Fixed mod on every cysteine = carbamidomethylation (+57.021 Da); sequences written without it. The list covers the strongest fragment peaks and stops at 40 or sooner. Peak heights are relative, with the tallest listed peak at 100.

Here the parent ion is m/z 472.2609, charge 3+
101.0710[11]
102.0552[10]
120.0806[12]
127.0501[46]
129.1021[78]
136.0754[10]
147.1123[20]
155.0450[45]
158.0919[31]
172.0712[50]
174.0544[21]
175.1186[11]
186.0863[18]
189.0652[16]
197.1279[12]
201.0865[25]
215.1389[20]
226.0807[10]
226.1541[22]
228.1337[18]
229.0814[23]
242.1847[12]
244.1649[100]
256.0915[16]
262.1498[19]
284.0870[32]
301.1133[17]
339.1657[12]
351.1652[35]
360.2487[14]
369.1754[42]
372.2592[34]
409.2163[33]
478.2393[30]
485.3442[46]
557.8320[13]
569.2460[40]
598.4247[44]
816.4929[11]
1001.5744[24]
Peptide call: GNELNAW(diox)ILKPK - 0.90
Mods: dioxidation on W7 | Calculated monoisotopic mass: 1413.7616 Da | Intensity explained: 58% | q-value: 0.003 | Precursor neutral mass: 1413.761 Da | Residues the ladder does not order: G1-N2, N5-A6
Annotation:
101.0710[11] (?)
102.0552[10] (E immonium)
120.0806[12] (?)
127.0501[46] (?)
129.1021[78] (y1-H2O)
136.0754[10] (?)
147.1123[20] (y1)
155.0450[45] (b2-NH3)
158.0919[31] (internal-NA-CO)
172.0712[50] (b2)
174.0544[21] (?)
175.1186[11] (?)
186.0863[18] (internal-NA)
189.0652[16] (?)
197.1279[12] (?)
201.0865[25] (?)
215.1389[20] (?)
226.0807[10] (?)
226.1541[22] (y2-H2O)
228.1337[18] (internal-LN)
229.0814[23] (?)
242.1847[12] (internal-LK)
244.1649[100] (y2)
256.0915[16] (?)
262.1498[19] (?)
284.0870[32] (b3-NH3)
301.1133[17] (b3)
339.1657[12] (?)
351.1652[35] (?)
360.2487[14] (?)
369.1754[42] (?)
372.2592[34] (y3)
409.2163[33] (?)
478.2393[30] (?)
485.3442[46] (y4)
557.8320[13] (y9(2+))
569.2460[40] (?)
598.4247[44] (y5)
816.4929[11] (y6)
1001.5744[24] (y8)

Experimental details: organism=Flavobacterium johnsoniae. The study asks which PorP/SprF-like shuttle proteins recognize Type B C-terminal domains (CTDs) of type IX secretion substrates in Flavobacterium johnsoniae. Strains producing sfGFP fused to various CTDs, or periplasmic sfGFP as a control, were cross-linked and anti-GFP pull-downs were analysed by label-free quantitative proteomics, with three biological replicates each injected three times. Experimental condition: strain: CJ1827 (streptomycin-resistant derivative of ATCC 17061); material: cell lysate; medium: Casitone Yeast Extract (CYE); extract: anti-GFP co-immunoprecipitation after DSSO cross-linking. Digestion: trypsin. Tandem mass spectra were obtained on Q Exactive Plus. Fragment peaks have been charge-reduced to 1+ wherever their charge could be determined.